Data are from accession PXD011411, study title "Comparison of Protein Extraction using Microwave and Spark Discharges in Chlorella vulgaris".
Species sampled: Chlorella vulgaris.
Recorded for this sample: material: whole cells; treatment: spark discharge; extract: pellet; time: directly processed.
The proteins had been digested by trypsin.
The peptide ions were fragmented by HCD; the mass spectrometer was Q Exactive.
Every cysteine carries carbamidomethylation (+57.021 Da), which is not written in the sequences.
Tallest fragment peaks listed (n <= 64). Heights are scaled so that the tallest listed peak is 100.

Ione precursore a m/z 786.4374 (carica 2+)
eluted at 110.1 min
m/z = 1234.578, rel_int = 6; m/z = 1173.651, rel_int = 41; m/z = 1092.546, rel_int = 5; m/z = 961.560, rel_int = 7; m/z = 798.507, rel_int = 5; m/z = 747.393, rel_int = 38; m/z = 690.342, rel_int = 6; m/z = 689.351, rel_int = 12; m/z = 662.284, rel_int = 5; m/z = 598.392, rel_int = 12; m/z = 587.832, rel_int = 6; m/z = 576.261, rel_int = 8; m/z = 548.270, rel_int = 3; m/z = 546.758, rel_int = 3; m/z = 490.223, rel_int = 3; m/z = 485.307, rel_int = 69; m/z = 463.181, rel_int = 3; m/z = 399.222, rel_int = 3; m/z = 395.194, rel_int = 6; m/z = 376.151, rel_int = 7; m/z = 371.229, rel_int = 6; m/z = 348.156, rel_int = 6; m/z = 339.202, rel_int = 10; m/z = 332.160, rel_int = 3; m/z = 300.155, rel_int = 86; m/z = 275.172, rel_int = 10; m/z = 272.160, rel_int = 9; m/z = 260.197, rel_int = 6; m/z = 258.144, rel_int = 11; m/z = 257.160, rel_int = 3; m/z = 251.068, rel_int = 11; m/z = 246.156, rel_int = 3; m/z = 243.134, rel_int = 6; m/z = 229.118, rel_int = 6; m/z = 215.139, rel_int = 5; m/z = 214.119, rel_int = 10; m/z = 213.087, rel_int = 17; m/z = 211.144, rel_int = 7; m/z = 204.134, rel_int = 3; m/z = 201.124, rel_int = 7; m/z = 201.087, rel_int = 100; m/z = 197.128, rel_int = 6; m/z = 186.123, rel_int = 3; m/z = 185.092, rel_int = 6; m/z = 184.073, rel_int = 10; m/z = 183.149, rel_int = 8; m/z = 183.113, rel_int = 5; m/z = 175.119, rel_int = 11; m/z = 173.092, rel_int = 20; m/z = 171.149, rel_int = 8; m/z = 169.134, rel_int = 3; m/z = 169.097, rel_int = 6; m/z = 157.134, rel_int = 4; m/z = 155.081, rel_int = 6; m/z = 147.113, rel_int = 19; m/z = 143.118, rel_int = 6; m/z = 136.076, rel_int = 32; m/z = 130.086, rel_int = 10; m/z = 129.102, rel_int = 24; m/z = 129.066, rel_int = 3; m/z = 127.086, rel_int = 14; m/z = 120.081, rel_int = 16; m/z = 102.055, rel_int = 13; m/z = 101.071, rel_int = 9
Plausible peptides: {"AEVVPDYSLLPLQK": "99%"}
Mods: none | Chemical formula: C73H118N16O22 | Monoisotopic mass: 1570.8607 Da | Error: -0.3 ppm | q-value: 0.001 | From protein: Uncharacterized protein (D9Q98_008815, A0A9D4YU37) | Taxon: Chlorella vulgaris | Precursor neutral mass: 1570.860 Da | Order not shown by the fragments: A1-E2, P5-Y7, S8-L9, P11-L12
Identified fragments:
m/z = 1234.578, rel_int = 6, ann = none; m/z = 1173.651, rel_int = 41, ann = y10; m/z = 1092.546, rel_int = 5, ann = none; m/z = 961.560, rel_int = 7, ann = none; m/z = 798.507, rel_int = 5, ann = y7; m/z = 747.393, rel_int = 38, ann = none; m/z = 690.342, rel_int = 6, ann = none; m/z = 689.351, rel_int = 12, ann = int PDYSLL; m/z = 662.284, rel_int = 5, ann = none; m/z = 598.392, rel_int = 12, ann = y5; m/z = 587.832, rel_int = 6, ann = none; m/z = 576.261, rel_int = 8, ann = int PDYSL; m/z = 548.270, rel_int = 3, ann = none; m/z = 546.758, rel_int = 3, ann = none; m/z = 490.223, rel_int = 3, ann = none; m/z = 485.307, rel_int = 69, ann = y4; m/z = 463.181, rel_int = 3, ann = int PDYS; m/z = 399.222, rel_int = 3, ann = b4; m/z = 395.194, rel_int = 6, ann = none; m/z = 376.151, rel_int = 7, ann = int PDY; m/z = 371.229, rel_int = 6, ann = y3-17; m/z = 348.156, rel_int = 6, ann = none; m/z = 339.202, rel_int = 10, ann = int PLQ; m/z = 332.160, rel_int = 3, ann = none; m/z = 300.155, rel_int = 86, ann = b3; m/z = 275.172, rel_int = 10, ann = y2; m/z = 272.160, rel_int = 9, ann = a3; m/z = 260.197, rel_int = 6, ann = none; m/z = 258.144, rel_int = 11, ann = y2-17; m/z = 257.160, rel_int = 3, ann = y2-18; m/z = 251.068, rel_int = 11, ann = none; m/z = 246.156, rel_int = 3, ann = none; m/z = 243.134, rel_int = 6, ann = none; m/z = 229.118, rel_int = 6, ann = int EV; m/z = 215.139, rel_int = 5, ann = none; m/z = 214.119, rel_int = 10, ann = none; m/z = 213.087, rel_int = 17, ann = int PD; m/z = 211.144, rel_int = 7, ann = int LP; m/z = 204.134, rel_int = 3, ann = none; m/z = 201.124, rel_int = 7, ann = int SL; m/z = 201.087, rel_int = 100, ann = b2; m/z = 197.128, rel_int = 6, ann = int VP; m/z = 186.123, rel_int = 3, ann = none; m/z = 185.092, rel_int = 6, ann = int PD-28; m/z = 184.073, rel_int = 10, ann = none; m/z = 183.149, rel_int = 8, ann = int LP-28; m/z = 183.113, rel_int = 5, ann = int SL-18; m/z = 175.119, rel_int = 11, ann = none; m/z = 173.092, rel_int = 20, ann = a2; m/z = 171.149, rel_int = 8, ann = none; m/z = 169.134, rel_int = 3, ann = int VP-28; m/z = 169.097, rel_int = 6, ann = none; m/z = 157.134, rel_int = 4, ann = none; m/z = 155.081, rel_int = 6, ann = none; m/z = 147.113, rel_int = 19, ann = y1; m/z = 143.118, rel_int = 6, ann = none; m/z = 136.076, rel_int = 32, ann = Imm-Y; m/z = 130.086, rel_int = 10, ann = y1-17; m/z = 129.102, rel_int = 24, ann = y1-18; m/z = 129.066, rel_int = 3, ann = none; m/z = 127.086, rel_int = 14, ann = none; m/z = 120.081, rel_int = 16, ann = none; m/z = 102.055, rel_int = 13, ann = Imm-E; m/z = 101.071, rel_int = 9, ann = Imm-Q